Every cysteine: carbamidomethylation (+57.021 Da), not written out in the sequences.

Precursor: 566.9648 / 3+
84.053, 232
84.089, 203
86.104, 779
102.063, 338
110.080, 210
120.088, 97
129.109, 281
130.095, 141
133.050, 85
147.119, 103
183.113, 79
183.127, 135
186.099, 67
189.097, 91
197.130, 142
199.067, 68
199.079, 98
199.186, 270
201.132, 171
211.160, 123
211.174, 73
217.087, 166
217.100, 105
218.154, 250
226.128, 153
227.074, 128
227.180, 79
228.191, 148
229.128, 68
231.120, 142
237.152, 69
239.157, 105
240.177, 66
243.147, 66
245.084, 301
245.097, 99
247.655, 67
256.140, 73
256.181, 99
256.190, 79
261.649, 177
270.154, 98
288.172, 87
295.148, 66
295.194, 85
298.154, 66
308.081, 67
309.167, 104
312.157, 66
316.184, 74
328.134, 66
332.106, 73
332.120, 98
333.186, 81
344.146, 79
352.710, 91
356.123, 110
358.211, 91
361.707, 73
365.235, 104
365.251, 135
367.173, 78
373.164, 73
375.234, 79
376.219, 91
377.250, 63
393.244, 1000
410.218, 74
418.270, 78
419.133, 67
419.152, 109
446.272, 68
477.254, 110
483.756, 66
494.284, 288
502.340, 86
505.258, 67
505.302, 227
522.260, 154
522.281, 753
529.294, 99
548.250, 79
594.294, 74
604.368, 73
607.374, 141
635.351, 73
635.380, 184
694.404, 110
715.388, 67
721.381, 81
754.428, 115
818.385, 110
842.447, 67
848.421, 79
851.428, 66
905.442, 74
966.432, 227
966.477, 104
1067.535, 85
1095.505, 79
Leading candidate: RVHELSEDEVSSIAK
Probability correct: 99%
Formula: C71H119N21O27
Theoretical neutral mass: 1697.8584 Da
Precursor mass error: +8.3 ppm
Matched intensity: 18%
Bonds covered: 9 of 14
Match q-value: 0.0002
Protein match: Small ribosomal subunit protein uS13 (rpsM, P56020)
Residues: 44-58
Taxon: Helicobacter pylori
Precursor neutral mass: 1697.873 Da
Peak assignments:
* 256.181 = b2
* 361.707 = b6²⁺
* 365.235 = a3
* 418.270 = y4
* 494.284 = a4
* 505.258 = b4-NH3
* 505.302 = y5
* 522.281 = b4
* 548.250 = b9²⁺
* 604.368 = y6
* 607.374 = a5
* 635.351 = b5
* 715.388 = y7-H2O
* 848.421 = y8
* 851.428 = b7
* 966.477 = b8
* 1095.505 = b9

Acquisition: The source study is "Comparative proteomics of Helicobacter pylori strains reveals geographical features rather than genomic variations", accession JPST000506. Sample conditions: organism: Helicobacter pylori. The peptides result from digestion with trypsin.